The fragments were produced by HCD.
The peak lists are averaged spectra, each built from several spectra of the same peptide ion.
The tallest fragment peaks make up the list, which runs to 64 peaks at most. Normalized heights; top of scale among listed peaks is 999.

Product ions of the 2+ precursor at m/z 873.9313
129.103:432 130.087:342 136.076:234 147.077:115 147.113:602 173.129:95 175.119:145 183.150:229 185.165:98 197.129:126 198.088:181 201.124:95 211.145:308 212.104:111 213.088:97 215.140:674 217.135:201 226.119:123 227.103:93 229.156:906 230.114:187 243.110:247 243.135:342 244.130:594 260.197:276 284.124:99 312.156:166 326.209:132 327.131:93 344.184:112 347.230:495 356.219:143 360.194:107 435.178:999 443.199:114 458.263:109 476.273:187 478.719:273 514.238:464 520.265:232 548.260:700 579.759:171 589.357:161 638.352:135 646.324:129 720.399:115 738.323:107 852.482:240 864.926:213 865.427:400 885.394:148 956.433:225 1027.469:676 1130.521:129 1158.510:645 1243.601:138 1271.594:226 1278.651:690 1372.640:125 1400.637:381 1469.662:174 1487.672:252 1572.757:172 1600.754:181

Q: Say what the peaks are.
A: 147.113 [y(1) +K]; 260.197 [y(2) +L]; 347.230 [y(3) +S]; 476.273 [y(4) +E]; 589.357 [y(5) +L]; 720.399 [y(6) +M]; 738.323 [b(6)]; 885.394 [b(7) +F]; 443.199 [b(7)(2+)]; 956.433 [b(8) +A]; 478.719 [b(8)(2+)]; 1027.469 [b(9) +A]; 514.238 [b(9)(2+)]; 1158.510 [b(10) +M]; 579.759 [b(10)(2+)]; 1271.594 [b(11) +L]; 1400.637 [b(12) +E]; 1487.672 [b(13) +S]; 1600.754 [b(14) +L]; 129.103 [y(1)-18]; 130.087 [y(1)-17]; 458.263 [y(4)-18]; 1572.757 [y(14)-18]; 1469.662 [b(13)-18]; 1130.521 [a(10)]; 1243.601 [a(11)]; 1372.640 [a(12)]; 864.926 [precursor-18(2+)]; 865.427 [precursor-17(2+)]; 173.129 [int SL-28]; 201.124 [int SL]; 215.140 [int LE-28]; 243.135 [int LE]

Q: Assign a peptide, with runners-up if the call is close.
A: RESFSMFAAMLESLK
Match confidence: 0.99